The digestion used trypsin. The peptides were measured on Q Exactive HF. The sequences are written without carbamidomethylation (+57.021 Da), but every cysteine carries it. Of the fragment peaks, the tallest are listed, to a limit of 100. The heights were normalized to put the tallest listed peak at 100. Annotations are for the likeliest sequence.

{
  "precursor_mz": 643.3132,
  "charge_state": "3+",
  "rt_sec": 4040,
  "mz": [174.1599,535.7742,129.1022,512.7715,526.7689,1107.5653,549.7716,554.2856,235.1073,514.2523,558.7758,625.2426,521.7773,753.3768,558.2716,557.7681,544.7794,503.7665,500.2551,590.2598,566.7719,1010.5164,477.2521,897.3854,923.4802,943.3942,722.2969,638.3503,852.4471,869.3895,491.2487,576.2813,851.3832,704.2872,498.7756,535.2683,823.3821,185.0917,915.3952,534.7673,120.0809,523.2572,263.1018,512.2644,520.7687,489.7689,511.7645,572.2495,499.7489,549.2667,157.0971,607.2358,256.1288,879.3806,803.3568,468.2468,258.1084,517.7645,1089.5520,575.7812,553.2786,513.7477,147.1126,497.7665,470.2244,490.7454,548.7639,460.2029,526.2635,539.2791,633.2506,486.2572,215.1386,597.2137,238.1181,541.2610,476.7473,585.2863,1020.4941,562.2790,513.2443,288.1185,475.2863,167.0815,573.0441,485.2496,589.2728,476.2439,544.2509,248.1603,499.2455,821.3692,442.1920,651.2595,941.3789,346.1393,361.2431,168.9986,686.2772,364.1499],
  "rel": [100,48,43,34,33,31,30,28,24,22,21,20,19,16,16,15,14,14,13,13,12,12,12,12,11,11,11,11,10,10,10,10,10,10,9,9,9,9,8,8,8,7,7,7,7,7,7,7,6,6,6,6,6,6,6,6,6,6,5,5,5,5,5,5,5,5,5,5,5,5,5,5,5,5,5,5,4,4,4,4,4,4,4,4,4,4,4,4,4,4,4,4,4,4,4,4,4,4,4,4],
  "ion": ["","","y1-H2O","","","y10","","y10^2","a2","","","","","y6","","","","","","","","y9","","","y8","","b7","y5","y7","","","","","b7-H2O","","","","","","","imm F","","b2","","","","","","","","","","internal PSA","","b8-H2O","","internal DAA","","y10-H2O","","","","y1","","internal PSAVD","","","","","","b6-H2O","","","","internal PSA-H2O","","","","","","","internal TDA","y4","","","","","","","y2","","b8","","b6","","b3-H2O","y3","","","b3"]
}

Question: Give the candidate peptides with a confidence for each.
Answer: DFTTDAAVPSAVDYNLTK (0.99)

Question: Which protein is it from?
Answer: Oligopeptide-binding protein OppA (JH395_10100, A0A0G9FJ83, Lactiplantibacillus plantarum), residues 355 to 372; number of other genes with the same peptide: 1.

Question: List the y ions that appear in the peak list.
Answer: y1, y2, y3, y4, y5, y6, y7, y8, y9 and y10.